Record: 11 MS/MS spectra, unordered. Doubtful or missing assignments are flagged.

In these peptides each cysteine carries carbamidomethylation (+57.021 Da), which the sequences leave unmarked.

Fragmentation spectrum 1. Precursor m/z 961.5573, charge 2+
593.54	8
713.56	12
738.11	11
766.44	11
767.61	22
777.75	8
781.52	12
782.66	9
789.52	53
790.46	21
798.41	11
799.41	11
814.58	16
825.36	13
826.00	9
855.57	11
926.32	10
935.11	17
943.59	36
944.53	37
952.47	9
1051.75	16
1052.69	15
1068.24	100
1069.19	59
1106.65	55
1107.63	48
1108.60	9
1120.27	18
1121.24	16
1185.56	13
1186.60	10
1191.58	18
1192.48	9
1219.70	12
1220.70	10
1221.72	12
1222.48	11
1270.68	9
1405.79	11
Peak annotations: y7 766.44 | y11 1106.65 | y12 1219.70 | b8-18 798.41 | b8-17 799.41 | y11 13C 1107.63 | y12 13C 1220.70
Match: GFITVNALPGADAPKPIIK
Probability: 60%

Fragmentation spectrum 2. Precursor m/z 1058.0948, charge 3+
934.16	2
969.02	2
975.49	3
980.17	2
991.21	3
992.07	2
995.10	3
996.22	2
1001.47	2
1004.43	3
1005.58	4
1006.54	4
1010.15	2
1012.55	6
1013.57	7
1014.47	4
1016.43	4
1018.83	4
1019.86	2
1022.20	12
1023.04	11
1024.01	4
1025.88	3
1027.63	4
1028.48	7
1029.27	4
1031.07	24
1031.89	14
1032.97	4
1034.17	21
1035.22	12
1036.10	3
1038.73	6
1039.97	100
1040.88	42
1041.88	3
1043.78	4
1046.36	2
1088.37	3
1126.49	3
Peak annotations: no ion series assigned
Match: unidentified

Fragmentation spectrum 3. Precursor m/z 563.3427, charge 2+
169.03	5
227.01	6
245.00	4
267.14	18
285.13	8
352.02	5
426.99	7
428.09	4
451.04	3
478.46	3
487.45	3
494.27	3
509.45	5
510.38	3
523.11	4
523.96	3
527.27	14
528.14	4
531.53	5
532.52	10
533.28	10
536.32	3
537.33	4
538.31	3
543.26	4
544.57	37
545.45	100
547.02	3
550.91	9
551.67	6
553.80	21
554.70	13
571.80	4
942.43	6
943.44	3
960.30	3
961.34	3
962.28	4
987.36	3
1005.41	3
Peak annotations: no ion series assigned
Match: no peptide assigned

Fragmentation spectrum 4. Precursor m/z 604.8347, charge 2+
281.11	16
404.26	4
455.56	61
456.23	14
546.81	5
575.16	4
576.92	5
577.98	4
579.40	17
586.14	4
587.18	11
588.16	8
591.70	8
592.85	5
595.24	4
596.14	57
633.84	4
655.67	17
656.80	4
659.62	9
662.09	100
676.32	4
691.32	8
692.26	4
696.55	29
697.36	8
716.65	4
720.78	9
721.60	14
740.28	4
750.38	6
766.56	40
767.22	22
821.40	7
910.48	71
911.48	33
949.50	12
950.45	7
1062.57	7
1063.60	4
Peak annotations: b6 750.38 | b7 821.40 | b8 949.50 | b9 1062.57 | b4-18 456.23 | precursor-18^2 596.14 | b8 13C 950.45 | b9 13C 1063.60
Match: SRTEYLAQLK
Probability: 45%

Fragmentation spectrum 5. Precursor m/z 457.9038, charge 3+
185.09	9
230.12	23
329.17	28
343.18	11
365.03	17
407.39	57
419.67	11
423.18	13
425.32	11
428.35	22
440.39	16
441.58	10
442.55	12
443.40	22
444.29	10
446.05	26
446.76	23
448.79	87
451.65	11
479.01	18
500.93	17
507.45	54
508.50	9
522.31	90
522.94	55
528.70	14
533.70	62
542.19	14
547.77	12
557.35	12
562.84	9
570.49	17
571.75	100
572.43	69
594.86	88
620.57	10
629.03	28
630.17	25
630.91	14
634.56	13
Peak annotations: y8^2 428.35 | y9^2 479.01 | y10^2 522.31 | y11^2 571.75 | b2 230.12 | b3 329.17
Match: NDVSTGGARPELR
Probability: 85%
Matched intensity: 24% | Cleavages seen: 4 of 12 | Protein: tRNA ligase phosphodiesterase domain-containing protein (CHLRE_07g352800v5, A0A2K3DLH3) | Stretches of unproven order: N1-D2, G6-R13

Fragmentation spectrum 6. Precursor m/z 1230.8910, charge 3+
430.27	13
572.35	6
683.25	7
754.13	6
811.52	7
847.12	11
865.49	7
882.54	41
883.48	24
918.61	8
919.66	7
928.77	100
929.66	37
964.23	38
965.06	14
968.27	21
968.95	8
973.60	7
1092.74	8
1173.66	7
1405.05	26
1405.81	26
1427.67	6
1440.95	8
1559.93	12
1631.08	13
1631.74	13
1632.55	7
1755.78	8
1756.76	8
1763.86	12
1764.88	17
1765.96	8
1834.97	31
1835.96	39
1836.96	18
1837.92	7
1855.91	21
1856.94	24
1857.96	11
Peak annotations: no ion series assigned
Match: no peptide assigned

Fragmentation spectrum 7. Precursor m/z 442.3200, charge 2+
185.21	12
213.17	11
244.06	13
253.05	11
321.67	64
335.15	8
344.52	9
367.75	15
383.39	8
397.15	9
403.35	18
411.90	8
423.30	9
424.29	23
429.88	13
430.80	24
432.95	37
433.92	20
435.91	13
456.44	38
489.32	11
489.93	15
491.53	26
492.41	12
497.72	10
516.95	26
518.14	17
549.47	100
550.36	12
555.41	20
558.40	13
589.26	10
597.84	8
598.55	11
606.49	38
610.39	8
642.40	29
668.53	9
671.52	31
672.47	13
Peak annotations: y5 558.40 | y6 671.52 | b2 213.17 | b4 383.39 | a2 185.21 | precursor-18^2 432.95 | y6 13C 672.47
Match: LVLGLLKK
Probability: 40%

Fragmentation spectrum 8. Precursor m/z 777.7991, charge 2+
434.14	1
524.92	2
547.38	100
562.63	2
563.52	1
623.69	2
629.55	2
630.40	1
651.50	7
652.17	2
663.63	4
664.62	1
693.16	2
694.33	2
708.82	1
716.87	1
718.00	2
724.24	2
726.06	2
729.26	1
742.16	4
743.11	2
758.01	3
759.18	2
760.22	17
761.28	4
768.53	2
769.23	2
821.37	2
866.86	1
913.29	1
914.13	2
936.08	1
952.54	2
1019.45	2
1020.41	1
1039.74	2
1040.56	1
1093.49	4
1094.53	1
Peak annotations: no ion series assigned
Match: unassigned

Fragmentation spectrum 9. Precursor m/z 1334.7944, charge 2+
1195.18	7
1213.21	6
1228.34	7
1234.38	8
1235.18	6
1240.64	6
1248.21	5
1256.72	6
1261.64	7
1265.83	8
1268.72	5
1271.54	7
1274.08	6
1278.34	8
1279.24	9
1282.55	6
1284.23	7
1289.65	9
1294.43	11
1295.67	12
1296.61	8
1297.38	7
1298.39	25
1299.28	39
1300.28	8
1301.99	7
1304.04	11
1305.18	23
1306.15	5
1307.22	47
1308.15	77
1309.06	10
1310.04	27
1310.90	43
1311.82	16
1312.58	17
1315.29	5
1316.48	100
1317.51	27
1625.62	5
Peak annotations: no ion series assigned
Match: no peptide assigned

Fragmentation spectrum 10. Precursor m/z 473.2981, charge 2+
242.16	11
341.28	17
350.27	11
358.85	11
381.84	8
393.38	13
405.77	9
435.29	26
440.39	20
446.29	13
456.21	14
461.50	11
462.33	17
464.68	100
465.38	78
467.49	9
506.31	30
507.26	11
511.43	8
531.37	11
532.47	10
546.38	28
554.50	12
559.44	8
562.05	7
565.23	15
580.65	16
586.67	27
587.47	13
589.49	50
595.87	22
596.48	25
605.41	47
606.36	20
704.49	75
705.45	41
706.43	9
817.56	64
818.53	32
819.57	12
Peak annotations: y3 435.29 | y4 506.31 | y5 605.41 | y6 704.49 | y7 817.56 | b2 242.16 | b3 341.28 | b4 440.39 | b5 511.43 | precursor-18^2 464.68 | y4 13C 507.26 | y5 13C 606.36 | y6 13C 705.45 | y7 13C 818.53
Match: KLVVAPYR
Probability: 90%
Matched intensity: 52% | Cleavages seen: 5 of 7 | Protein: V-SNARE coiled-coil homology domain-containing protein (CHLRE_12g558250v5, A0A2K3D5P0) | Stretches of unproven order: P6-R8

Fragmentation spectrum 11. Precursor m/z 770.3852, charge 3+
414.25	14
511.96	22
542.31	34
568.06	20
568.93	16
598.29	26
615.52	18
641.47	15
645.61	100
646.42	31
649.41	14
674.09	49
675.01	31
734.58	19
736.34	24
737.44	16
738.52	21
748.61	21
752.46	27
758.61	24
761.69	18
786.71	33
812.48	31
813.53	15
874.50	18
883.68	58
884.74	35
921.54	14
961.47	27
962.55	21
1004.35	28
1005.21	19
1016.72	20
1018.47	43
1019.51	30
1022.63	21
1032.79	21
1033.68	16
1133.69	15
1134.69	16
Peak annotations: b9 1022.63 | b9^2 511.96 | b18^2 812.48 | b18^3 542.31 | b24^2 1018.47
Match: RRLQQGPADGGGDGGGGSGGGAVAVR
Probability: 30%

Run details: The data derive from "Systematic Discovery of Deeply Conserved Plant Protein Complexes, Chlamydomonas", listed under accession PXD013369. Organism: Chlamydomonas reinhardtii. The proteins were cleaved with trypsin. The fragment scans are low resolution (about ±0.5 m/z).